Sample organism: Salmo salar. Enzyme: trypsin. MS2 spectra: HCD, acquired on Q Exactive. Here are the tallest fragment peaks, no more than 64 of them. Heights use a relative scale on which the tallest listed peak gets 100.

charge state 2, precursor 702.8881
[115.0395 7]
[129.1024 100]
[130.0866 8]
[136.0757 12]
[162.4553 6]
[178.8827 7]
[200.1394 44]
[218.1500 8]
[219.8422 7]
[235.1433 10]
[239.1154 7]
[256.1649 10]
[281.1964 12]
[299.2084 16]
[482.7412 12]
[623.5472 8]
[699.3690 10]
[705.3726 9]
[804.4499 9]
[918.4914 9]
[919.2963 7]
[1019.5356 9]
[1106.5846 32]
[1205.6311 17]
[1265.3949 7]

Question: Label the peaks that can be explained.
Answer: 218.1500 (y2 +AK), 705.3726 (y6), 804.4499 (y7 +V), 918.4914 (y8 +N), 1019.5356 (y9 +T), 1205.6311 (y11 +VS), 200.1394 (b2 +AK), 299.2084 (b3 +V), 129.1024 (y1-H2O), 130.0866 (y1-NH3), 281.1964 (b3-H2O)

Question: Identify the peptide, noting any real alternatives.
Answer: AKVSTNVEETKAK (very strong)